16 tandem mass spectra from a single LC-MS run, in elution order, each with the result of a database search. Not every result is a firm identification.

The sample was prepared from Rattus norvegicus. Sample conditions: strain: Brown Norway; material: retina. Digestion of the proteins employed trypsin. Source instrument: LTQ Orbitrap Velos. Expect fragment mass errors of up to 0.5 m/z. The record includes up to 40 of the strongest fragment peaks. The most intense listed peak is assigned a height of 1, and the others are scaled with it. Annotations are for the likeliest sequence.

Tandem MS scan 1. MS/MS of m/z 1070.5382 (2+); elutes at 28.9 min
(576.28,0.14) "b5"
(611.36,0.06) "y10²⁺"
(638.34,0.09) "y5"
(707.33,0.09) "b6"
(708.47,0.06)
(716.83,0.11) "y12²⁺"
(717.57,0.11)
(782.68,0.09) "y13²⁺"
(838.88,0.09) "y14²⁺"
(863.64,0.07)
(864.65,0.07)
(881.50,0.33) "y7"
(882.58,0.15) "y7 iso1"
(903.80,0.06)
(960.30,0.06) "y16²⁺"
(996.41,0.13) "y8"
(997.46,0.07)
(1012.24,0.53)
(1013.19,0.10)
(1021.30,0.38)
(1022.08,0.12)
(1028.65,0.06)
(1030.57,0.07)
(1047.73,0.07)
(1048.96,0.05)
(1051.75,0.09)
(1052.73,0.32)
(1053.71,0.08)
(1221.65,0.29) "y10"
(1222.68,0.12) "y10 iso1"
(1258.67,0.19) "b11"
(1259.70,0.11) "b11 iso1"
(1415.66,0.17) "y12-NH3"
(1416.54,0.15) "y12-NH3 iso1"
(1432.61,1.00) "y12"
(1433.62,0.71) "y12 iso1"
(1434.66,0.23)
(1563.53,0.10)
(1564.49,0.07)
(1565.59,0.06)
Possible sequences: {"GYLELMPNPKDNEVNHIR selected as M+1": "99%"}
Modifications: none | Molecular formula: C93H147N27O29S | Intensity explained: 60% | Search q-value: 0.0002

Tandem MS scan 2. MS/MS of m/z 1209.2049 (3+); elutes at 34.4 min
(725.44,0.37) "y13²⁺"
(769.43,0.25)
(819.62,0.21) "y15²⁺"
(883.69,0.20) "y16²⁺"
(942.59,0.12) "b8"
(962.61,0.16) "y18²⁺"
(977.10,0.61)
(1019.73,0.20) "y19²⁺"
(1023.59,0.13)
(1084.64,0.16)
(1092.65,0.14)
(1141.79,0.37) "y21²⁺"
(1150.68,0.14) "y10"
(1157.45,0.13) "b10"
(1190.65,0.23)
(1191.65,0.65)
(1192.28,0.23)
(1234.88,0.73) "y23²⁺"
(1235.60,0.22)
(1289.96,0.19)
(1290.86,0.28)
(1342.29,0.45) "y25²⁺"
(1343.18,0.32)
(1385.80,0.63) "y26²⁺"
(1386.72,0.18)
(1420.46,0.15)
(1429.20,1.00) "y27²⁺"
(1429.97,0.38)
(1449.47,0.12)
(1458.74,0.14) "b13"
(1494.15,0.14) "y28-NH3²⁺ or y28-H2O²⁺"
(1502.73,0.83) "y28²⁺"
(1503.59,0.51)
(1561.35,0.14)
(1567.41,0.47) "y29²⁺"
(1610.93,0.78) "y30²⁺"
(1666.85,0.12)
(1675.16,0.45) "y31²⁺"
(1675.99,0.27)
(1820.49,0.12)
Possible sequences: {"FQESEFSSSQGEDENSAQTSPMASVNKIEYAAR selected as M+1": "90%"}
Modifications: none | Molecular formula: C151H230N42O60S | Intensity explained: 58%

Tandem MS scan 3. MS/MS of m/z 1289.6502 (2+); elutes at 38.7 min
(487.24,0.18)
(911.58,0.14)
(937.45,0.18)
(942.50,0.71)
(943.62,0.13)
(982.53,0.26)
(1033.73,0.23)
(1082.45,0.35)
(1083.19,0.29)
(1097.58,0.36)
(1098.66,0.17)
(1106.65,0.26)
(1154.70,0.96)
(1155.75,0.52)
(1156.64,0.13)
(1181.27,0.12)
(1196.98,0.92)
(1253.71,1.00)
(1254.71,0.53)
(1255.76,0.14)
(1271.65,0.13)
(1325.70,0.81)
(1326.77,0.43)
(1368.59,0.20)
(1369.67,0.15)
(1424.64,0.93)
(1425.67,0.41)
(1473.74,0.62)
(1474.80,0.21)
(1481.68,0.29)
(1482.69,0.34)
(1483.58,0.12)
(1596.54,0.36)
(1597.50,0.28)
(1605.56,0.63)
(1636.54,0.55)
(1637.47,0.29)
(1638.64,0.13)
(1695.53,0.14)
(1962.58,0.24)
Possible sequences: no confident match

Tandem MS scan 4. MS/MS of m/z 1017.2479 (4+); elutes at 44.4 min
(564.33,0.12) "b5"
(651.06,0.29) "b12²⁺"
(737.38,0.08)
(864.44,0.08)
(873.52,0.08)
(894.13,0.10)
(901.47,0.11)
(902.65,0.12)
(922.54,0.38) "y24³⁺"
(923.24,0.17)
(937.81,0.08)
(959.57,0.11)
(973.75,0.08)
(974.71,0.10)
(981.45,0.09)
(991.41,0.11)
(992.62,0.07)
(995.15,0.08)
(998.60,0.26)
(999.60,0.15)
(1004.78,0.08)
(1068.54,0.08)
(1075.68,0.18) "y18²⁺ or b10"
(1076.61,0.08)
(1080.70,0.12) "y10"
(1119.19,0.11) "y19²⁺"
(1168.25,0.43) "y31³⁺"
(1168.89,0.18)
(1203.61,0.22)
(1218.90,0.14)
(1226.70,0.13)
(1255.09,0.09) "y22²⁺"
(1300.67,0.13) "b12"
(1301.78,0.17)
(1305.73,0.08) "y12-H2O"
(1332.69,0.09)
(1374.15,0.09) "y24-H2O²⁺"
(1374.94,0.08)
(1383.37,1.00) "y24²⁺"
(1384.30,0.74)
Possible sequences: {"KVQHAPPEMGPQPC(+57.02)AEASWQFFMSDKPLHLSVSLSK selected as M+1": "30%", "KVQHAPPEMGPQ(+0.98)PC(+57.02)AEASWQFFMSDKPLHLSVSLSK": "10%", "KVQHAPPEMGPQPC(+57.02)AEASWQ(+0.98)FFMSDKPLHLSVSLSK": "5%"}

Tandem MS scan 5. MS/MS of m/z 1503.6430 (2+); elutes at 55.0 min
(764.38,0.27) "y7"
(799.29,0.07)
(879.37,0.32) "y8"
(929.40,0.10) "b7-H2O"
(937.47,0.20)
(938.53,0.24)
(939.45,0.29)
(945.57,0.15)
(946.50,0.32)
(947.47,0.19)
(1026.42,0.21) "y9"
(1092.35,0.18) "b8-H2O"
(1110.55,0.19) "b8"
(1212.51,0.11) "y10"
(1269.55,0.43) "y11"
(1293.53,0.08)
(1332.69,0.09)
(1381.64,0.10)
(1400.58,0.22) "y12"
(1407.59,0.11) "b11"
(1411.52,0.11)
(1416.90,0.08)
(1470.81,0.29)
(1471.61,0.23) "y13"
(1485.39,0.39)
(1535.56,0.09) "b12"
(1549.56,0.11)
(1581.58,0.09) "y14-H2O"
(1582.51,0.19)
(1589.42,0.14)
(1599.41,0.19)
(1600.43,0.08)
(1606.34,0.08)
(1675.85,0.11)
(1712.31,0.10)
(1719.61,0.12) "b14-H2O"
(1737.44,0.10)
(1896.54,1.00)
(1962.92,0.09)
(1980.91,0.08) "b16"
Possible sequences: {"QWEIC(+57.02)DDYPSLQAMGWFN(+0.98)NEVGSMK": "75%", "QWEIC(+57.02)DDYPSLQAMGWFNN(+0.98)EVGSMK": "15%"}
The fragments leave the site open.

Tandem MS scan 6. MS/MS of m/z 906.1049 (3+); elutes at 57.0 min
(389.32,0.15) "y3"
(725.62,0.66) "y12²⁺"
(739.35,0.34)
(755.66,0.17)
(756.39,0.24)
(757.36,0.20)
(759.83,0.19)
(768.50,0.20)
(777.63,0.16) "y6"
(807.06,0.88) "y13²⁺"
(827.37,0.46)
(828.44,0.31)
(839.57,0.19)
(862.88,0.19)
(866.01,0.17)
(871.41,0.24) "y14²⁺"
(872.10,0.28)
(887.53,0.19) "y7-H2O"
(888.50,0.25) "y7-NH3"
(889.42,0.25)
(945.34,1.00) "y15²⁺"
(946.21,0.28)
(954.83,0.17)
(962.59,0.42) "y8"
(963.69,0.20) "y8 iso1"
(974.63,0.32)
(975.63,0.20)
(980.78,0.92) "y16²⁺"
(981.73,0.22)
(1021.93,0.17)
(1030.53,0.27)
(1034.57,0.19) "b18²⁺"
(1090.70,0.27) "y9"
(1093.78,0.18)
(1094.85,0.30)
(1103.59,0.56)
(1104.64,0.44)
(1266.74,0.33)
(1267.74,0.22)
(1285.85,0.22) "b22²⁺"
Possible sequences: {"VEN(+0.98)GAWVAFEYPDFQGQQFILEK": "60%", "VENGAWVAFEYPDFQ(+0.98)GQQFILEK": "10%"}
The fragments leave the site open.

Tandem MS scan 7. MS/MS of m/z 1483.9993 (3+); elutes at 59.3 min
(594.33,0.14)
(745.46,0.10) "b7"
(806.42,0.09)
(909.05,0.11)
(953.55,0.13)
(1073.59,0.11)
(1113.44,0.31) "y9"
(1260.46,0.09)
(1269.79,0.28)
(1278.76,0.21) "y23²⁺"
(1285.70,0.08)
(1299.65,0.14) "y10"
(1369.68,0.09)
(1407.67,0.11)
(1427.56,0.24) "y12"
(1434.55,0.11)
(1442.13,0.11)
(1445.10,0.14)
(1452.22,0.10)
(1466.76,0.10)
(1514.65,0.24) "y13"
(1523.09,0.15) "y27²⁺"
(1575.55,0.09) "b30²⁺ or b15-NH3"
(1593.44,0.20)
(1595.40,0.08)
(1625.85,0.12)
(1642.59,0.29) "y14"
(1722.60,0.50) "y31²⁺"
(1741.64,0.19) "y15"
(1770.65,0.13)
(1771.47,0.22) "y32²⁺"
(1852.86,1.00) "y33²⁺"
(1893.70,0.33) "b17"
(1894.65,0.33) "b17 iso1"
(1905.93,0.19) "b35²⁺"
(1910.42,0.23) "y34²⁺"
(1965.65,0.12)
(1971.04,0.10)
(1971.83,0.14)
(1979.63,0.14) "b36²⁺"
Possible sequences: {"KGELSDDYPSLQAMGWDGTEVGSFHVQSGAWVC(+57.02)SQFPGYR selected as M+1": "85%"}
Modifications: carbamidomethylation on C33 | Molecular formula: C197H282N52O63S2 | Intensity explained: 64%

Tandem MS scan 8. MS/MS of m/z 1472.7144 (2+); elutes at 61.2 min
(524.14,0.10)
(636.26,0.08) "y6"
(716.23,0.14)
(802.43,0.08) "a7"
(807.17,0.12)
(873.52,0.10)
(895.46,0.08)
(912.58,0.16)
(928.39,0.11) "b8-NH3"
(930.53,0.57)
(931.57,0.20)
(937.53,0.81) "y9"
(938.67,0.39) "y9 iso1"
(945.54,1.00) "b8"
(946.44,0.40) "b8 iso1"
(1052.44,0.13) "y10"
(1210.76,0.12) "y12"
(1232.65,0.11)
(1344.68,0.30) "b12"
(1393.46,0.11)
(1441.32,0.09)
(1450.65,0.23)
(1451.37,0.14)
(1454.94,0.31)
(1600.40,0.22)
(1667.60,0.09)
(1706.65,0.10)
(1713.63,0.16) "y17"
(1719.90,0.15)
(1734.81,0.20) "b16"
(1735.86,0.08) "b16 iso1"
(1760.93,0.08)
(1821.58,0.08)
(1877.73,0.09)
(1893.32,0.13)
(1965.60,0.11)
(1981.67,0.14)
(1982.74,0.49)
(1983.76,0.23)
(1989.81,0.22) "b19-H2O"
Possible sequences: {"YRLPSNVDQSALSCSLSADGMLTFSGPK": "90%"}
Modifications: none | Molecular formula: C126H202N34O43S2 | Intensity explained: 48% | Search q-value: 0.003

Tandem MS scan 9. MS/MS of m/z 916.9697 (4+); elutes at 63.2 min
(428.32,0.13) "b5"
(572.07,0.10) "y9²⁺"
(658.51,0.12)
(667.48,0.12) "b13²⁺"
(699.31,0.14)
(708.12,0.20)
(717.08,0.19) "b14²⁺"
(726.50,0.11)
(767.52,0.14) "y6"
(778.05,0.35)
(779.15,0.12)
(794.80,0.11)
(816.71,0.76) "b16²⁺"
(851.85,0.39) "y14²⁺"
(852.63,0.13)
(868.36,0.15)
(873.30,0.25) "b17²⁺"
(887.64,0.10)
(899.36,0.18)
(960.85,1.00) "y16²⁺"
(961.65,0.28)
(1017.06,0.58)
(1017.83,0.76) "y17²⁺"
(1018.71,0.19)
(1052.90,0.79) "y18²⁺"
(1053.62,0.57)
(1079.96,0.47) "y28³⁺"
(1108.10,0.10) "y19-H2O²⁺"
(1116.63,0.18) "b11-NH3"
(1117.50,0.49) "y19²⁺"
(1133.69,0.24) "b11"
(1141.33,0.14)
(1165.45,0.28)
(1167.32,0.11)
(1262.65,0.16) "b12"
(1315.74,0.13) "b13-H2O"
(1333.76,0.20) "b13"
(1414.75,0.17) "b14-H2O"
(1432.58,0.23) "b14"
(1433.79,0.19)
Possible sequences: {"GIGTVTFEQSIEAVQAISMFN(+0.98)GQLLFDRPMHVK": "20%", "GIGTVTFEQSIEAVQAISMFNGQLLFDRPMHVK selected as M+1": "10%"}

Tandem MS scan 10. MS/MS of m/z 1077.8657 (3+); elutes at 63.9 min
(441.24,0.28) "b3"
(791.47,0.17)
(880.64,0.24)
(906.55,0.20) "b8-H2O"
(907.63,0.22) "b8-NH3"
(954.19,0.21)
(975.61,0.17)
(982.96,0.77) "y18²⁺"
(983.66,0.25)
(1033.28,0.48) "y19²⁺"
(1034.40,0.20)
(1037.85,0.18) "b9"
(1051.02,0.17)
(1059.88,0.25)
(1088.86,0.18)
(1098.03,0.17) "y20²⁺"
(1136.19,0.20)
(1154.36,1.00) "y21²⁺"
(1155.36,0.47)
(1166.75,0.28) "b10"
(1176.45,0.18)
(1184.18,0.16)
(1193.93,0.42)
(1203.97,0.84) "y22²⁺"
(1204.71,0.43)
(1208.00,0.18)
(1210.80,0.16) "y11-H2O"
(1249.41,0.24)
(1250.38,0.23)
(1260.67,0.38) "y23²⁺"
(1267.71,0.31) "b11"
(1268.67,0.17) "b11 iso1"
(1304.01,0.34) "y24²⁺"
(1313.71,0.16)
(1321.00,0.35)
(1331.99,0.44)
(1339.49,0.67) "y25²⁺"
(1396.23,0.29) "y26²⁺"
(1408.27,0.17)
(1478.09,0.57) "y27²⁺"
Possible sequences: {"YNYIASLVIETGFC(+57.02)N(+0.98)SGILSHSIWDVSGK": "65%"}

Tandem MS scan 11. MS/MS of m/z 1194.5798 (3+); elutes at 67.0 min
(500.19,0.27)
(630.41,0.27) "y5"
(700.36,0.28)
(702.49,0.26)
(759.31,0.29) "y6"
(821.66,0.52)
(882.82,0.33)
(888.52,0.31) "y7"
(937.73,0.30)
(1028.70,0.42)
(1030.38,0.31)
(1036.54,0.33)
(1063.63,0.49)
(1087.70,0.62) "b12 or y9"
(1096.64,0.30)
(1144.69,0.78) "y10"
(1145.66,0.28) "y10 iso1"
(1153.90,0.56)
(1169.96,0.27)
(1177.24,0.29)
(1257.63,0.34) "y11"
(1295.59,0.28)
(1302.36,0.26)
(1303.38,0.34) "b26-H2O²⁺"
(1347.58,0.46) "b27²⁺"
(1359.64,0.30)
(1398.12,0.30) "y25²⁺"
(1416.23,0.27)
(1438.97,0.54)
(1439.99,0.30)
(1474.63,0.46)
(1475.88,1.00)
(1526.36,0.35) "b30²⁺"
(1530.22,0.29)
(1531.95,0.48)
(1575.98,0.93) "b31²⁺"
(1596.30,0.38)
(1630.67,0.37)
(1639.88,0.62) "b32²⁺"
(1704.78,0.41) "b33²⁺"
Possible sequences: {"ASGASILSTLAN(+0.98)LEGEETFEATMLGQAEEVVQER": "40%"}

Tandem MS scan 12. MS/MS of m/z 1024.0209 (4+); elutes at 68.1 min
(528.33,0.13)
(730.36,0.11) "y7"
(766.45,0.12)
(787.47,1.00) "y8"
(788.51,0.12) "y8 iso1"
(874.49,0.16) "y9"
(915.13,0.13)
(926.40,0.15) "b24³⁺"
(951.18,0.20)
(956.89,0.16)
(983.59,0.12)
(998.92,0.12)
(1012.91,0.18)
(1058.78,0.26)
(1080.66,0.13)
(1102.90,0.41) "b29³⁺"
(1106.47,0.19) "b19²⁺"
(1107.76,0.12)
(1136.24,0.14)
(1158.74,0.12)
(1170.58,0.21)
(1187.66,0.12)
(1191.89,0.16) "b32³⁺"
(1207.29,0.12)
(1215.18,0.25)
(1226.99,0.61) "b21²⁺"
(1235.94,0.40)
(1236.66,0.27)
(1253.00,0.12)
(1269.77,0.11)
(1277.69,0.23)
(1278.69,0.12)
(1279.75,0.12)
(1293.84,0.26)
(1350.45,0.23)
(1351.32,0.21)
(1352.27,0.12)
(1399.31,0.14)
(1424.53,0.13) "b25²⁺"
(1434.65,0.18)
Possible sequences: {"KAEAFQMYQEAAQLDMLLEKLPQVAEEISGPLTSANK selected as M+1": "30%", "KAEAFQMYQ(+0.98)EAAQLDMLLEKLPQVAEEISGPLTSANK": "25%", "KAEAFQ(+0.98)MYQEAAQLDMLLEKLPQVAEEISGPLTSANK": "15%", "KAEAFQMYQEAAQ(+0.98)LDMLLEKLPQVAEEISGPLTSANK": "10%"}

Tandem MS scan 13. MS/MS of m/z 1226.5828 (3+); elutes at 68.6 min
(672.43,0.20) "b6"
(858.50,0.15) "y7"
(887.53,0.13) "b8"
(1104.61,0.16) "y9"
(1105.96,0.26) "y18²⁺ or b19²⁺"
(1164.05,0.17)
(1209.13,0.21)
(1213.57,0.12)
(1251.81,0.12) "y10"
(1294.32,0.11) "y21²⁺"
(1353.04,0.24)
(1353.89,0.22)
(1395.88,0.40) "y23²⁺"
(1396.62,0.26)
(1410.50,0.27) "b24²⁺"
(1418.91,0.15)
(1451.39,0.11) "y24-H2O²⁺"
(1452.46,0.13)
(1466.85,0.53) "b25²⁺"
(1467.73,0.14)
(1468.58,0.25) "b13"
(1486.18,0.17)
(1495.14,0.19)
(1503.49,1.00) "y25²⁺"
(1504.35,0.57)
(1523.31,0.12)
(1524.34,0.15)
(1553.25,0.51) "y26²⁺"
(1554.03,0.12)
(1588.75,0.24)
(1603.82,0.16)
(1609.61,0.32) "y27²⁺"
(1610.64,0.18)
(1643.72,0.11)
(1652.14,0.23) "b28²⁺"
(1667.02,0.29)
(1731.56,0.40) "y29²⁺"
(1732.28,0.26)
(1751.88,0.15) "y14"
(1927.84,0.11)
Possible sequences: {"SKEDLVSQGFTEFTIEDFHN(+0.98)TFMDLIEQVEK": "45%", "SKEDLVSQGFTEFTIEDFHNTFMDLIEQVEK selected as M+1": "35%"}
The 1 Da shift has two readings: isotope or deamidation.

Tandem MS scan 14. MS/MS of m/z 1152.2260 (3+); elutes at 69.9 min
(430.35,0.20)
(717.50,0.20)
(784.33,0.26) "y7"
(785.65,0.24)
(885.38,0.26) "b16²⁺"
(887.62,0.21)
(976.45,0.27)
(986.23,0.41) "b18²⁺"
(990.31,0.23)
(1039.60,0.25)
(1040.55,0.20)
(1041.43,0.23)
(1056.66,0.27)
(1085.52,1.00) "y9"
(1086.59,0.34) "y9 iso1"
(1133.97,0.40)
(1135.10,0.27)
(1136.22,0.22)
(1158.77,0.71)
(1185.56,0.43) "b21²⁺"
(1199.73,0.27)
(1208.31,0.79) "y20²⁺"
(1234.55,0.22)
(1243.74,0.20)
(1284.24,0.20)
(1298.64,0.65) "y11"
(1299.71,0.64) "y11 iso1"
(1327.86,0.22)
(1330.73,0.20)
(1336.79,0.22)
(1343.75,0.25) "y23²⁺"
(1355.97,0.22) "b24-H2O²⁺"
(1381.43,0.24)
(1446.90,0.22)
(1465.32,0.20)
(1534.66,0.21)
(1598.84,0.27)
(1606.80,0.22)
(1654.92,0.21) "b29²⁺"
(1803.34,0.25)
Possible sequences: {"ILGWGIEN(+0.98)GVPYWLVANSWNVDWGDNGFFK": "35%", "ILGWGIENGVPYWLVAN(+0.98)SWNVDWGDNGFFK": "15%"}
The fragments leave the site open.

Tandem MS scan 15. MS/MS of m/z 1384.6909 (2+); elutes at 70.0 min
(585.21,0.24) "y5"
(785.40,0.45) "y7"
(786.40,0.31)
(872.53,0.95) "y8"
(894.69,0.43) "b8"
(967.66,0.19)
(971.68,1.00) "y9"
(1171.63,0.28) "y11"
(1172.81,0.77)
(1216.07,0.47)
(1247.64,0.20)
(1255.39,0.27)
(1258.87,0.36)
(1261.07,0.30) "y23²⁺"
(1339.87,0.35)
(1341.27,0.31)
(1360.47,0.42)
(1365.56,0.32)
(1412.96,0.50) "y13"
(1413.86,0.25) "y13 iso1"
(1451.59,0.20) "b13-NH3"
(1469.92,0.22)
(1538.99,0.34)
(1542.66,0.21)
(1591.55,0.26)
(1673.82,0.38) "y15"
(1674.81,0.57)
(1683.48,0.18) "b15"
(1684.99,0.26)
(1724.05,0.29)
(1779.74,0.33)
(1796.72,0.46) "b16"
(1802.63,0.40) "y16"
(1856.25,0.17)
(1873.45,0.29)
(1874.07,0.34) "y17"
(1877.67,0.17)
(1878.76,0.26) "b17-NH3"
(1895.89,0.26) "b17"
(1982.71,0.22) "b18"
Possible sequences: {"VFQGNANYAENFIQSIVSTVEPALR selected as M+1": "80%"}

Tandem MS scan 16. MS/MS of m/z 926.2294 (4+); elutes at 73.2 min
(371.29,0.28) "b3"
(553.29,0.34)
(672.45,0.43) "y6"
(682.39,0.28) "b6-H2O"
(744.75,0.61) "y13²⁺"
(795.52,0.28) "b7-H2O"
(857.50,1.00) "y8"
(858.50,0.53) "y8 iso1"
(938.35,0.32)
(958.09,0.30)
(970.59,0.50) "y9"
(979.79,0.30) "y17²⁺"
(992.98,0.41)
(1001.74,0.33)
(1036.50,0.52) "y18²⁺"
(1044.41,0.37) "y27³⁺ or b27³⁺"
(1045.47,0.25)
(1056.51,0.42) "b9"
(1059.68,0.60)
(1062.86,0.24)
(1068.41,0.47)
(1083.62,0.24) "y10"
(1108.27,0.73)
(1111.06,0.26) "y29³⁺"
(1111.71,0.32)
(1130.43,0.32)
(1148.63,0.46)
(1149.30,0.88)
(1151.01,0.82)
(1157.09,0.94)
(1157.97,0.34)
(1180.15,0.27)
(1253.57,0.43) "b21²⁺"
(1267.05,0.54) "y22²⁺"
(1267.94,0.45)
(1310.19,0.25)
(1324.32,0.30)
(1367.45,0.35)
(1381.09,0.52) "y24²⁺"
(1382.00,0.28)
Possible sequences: {"EKIEAELQDIC(+57.02)SDVLELLDKYLILNATHAESK selected as M+1": "65%"}